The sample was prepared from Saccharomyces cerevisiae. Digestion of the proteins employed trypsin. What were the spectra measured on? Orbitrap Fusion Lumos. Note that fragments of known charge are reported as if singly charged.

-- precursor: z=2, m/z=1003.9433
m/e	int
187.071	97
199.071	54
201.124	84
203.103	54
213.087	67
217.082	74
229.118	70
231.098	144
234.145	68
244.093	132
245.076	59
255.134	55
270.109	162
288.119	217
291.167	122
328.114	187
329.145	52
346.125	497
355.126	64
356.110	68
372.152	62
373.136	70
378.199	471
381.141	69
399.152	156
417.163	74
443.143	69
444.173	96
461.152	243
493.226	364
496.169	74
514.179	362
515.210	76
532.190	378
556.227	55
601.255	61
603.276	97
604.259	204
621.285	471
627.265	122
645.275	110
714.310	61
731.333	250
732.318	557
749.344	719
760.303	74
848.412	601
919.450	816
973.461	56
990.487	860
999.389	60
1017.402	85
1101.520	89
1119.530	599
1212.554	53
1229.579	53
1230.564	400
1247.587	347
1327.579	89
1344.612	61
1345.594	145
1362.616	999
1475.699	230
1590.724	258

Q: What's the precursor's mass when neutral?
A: Taking the proton mass 1.00728 off the m/z and then multiplying by 2 gives 2005.872 Da.

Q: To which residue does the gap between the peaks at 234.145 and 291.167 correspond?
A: Measured gap 57.022 versus residue mass 57.021: a match to glycine (G).

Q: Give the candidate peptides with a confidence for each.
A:
* ADTEDIDQEAAVQQDSGSK [confident, 99%]

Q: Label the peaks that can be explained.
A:
m/z 234.145: y2+ +SK
m/z 291.167: y3+ +G
m/z 378.199: y4+ +S
m/z 493.226: y5+ +D
m/z 621.285: y6+ +Q
m/z 749.344: y7+ +Q
m/z 848.412: y8+ +V
m/z 919.450: y9+ +A
m/z 990.487: y10+ +A
m/z 1119.530: y11+ +E
m/z 1247.587: y12+ +Q
m/z 1362.616: y13+ +D
m/z 1475.699: y14+ +I
m/z 1590.724: y15+ +D
m/z 187.071: b2+ +AD
m/z 288.119: b3+ +T
m/z 417.163: b4+ +E
m/z 532.190: b5+ +D
m/z 645.275: b6+ +I
m/z 760.303: b7+ +D
m/z 1017.402: b9+ +QE
m/z 603.276: y6-H2O+
m/z 604.259: y6-NH3+
m/z 731.333: y7-H2O+
m/z 732.318: y7-NH3+
m/z 973.461: y10-NH3+
m/z 1101.520: y11-H2O+
m/z 1229.579: y12-H2O+
m/z 1230.564: y12-NH3+
m/z 1344.612: y13-H2O+
m/z 1345.594: y13-NH3+
m/z 270.109: b3-H2O+
m/z 399.152: b4-H2O+
m/z 514.179: b5-H2O+
m/z 627.265: b6-H2O+
m/z 999.389: b9-H2O+
m/z 199.071: internal DT-H2O
m/z 201.124: internal DI-CO
m/z 203.103: internal TE-CO
m/z 213.087: internal TE-H2O
m/z 217.082: internal DT
m/z 229.118: internal DI
m/z 231.098: internal TE
m/z 244.093: internal DQ
m/z 245.076: internal ED
m/z 328.114: internal DTE-H2O
m/z 329.145: internal QEA
m/z 346.125: internal DTE
m/z 355.126: internal DQE-H2O
m/z 372.152: internal QQD
m/z 373.136: internal DQE
m/z 444.173: internal DQEA
m/z 461.152: internal DTED